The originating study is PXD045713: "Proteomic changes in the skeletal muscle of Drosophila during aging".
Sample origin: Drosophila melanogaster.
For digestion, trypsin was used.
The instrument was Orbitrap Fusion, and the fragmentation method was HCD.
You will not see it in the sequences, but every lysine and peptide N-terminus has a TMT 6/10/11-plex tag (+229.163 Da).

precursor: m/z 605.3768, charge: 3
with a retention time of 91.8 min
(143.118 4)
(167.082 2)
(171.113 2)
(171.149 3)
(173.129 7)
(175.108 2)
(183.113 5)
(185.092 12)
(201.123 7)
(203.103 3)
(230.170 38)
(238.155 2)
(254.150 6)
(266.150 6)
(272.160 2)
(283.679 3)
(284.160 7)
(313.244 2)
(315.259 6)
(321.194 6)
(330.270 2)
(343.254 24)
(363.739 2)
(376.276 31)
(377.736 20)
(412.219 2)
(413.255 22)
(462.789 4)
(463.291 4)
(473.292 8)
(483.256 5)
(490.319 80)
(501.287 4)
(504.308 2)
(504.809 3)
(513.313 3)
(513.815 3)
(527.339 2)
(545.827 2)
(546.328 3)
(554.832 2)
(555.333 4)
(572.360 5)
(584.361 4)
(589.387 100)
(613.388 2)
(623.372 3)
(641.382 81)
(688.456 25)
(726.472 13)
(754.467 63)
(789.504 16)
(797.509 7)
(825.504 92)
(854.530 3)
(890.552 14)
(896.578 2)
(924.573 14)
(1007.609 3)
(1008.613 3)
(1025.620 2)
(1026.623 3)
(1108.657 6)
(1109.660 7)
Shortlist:
  LPSGGLAVTTVVNK (0.99)
Mods: only the fixed ones
Formula: C76[13C]8H146N18[15N]2O23
Error: +0.4 ppm
Bonds covered: 12 of 13
Protein match: LD30995p (Dmel\CG10098, Q9VI64)
Residues: 174-187
Order not fixed by the main ion series: P2-S3
Peaks accounted for:
mz,ion
143.118,int(GL-CO)
167.082,int(PS-H2O)
171.113,int(GL)
173.129,int(VT-CO)
175.108,int(TT-CO)
183.113,int(VT-H2O)
185.092,int(PS)
201.123,int(VT)
203.103,int(TT)
230.170,intact tag
254.150,int(AVT-H2O)
272.160,int(AVT)
315.259,a1
343.254,b1
376.276,y1
412.219,int(PSGGL)
473.292,y2-NH3
483.256,int(PSGGLA)
490.319,y2
527.339,b3
572.360,y3-NH3
584.361,b4
589.387,y3
613.388,a5
623.372,b5-H2O
641.382,b5
688.456,y4
726.472,a6
754.467,b6
789.504,y5
797.509,a7
825.504,b7
890.552,y6
896.578,a8
924.573,b8
1007.609,b9-H2O
1008.613,b9-H2O isotope
1025.620,b9
1026.623,b9 isotope
1108.657,b10-H2O
1109.660,b10-H2O isotope